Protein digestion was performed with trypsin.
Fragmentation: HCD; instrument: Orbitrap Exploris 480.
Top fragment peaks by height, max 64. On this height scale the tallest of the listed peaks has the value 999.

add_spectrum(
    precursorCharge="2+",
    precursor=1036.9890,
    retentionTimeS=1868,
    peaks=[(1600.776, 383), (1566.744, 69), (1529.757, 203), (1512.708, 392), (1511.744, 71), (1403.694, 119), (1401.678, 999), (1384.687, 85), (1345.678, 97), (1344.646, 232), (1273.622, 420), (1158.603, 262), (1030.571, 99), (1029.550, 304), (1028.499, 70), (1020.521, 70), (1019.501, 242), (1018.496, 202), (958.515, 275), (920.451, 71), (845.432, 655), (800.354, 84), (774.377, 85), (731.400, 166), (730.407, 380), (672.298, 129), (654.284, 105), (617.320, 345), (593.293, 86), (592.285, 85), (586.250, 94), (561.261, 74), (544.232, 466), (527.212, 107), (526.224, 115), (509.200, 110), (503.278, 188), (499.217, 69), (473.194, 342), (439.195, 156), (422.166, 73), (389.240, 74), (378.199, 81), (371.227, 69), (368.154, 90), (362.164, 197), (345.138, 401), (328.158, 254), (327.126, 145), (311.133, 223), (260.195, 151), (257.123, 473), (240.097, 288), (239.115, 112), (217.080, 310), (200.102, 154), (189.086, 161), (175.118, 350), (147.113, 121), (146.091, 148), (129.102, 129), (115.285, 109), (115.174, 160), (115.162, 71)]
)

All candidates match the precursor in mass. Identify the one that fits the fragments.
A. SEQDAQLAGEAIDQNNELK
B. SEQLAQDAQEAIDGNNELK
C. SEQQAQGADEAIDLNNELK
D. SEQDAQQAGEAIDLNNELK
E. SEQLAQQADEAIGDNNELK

Candidate C. Matched b and y ions per candidate: 7 for A, 7 for B, 21 for C, 12 for D and 7 for E.

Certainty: 99%
Labelled peaks: y1-H2O 129.102; y1 147.113; a2 189.086; int(QA) 200.102; b2 217.080; int(QQ) 257.123; y2 260.195; b3-H2O 327.126; int(QQA) 328.158; b3 345.138; y3-H2O 371.227; y3 389.240; b4 473.194; y4 503.278; b5-H2O 526.224; b5-NH3 527.212; b5 544.232; y5 617.320; b6-H2O 654.284; b6 672.298; y6 730.407; b8 800.354; y7 845.432; y8 958.515; y9 1029.550; y10 1158.603; y11 1273.622; y12 1344.646; y13 1401.678; y14-H2O 1511.744; y14-NH3 1512.708; y14 1529.757; y15 1600.776